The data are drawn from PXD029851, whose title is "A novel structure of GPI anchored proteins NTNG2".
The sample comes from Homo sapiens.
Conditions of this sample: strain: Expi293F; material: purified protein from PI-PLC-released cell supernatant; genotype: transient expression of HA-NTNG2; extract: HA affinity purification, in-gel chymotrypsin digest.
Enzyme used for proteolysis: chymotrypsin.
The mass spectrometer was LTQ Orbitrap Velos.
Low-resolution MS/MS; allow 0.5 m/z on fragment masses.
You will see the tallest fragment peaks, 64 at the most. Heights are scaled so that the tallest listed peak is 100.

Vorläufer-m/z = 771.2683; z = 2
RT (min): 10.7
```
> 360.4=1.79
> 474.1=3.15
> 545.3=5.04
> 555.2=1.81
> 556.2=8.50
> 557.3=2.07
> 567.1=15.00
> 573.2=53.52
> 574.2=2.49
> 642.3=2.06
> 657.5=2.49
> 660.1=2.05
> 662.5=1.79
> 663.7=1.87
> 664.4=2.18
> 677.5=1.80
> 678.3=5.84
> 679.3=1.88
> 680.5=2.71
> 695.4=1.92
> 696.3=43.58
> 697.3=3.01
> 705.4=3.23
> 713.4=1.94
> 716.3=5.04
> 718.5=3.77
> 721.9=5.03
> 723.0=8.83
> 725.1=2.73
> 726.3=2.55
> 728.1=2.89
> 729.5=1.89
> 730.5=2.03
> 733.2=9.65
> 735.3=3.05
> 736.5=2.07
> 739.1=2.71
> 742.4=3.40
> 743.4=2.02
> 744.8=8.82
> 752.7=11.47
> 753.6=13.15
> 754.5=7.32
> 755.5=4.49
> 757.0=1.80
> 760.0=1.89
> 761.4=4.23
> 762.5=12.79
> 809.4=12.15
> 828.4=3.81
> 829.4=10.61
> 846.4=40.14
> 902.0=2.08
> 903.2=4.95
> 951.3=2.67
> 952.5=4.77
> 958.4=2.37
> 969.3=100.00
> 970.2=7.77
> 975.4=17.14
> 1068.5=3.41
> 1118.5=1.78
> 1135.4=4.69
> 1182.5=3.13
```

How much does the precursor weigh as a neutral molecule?
1540.522 Da = 2 × (m/z − 1.00728).

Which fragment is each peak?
{"b4": 474.1, "a5": 545.3, "b5-H2O": 555.2, "b5-NH3": 556.2, "b5-NH3 13C": 557.3, "y4": 567.1, "b5": 573.2, "b5 13C": 574.2, "y5-H2O": 678.3, "y5": 696.3, "y5 13C": 697.3, "b6-NH3": 716.3, "b6": 733.2, "precursor-H2O++": 762.5, "y6": 809.4, "b7-H2O": 828.4, "b7-NH3": 829.4, "b7": 846.4, "y7-H2O": 951.3, "b8-NH3": 958.4, "y7": 969.3, "y7 13C": 970.2, "b8": 975.4, "y8": 1068.5, "b9": 1135.4, "y9": 1182.5}

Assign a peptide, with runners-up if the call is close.
1. DDENVC[Carbamidomethyl]IEC[Carbamidomethyl]NC[Carbamidomethyl]N (prob. 99%)

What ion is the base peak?
What appears at m/z 969.3 is y7, namely the last 7 residues (CIECNCN), charge 1+.

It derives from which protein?
Netrin-G2 (NTNG2, Q96CW9), residues 401 to 412.